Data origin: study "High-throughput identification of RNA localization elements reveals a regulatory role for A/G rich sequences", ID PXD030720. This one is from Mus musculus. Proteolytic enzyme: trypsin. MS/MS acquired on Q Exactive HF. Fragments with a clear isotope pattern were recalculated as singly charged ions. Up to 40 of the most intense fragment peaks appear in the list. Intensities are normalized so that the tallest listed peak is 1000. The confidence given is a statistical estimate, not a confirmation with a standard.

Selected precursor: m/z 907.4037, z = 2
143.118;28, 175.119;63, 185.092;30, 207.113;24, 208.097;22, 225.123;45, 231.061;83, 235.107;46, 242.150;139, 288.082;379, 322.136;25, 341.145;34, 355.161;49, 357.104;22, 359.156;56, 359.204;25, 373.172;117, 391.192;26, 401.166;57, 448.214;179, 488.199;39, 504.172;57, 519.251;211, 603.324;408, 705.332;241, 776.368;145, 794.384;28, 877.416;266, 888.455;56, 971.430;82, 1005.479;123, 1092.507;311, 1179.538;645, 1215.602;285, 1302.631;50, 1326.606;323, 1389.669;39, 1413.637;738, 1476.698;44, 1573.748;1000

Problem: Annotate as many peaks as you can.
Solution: y1 at 175.119, y3 at 391.192, y4 at 448.214, y5 at 519.251, y6 at 705.332, y7 at 776.368, y8 at 877.416, y9 at 1005.479, y10 at 1092.507, y11 at 1179.538, y12 at 1326.606, y13 at 1413.637, b2 at 231.061, b3 at 288.082, b4 at 401.166, b5 at 488.199, a4 at 373.172, internal SF-28 at 207.113, internal SF at 235.107

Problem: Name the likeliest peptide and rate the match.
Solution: DDGISFSSQTAWAGSER
Probability correct: 0.99
Also possible: none

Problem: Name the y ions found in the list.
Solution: y1, y3, y4, y5, y6, y7, y8, y9, y10, y11, y12 and y13.

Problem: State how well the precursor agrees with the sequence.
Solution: m/z calculated: 907.4030. Resulting error: +0.8 ppm.

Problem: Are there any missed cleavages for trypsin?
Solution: No missed cleavages.

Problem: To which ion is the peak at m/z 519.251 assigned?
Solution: The peak at m/z 519.251 is assigned to y5, which represents the last 5 residues (AGSER), charge 1+.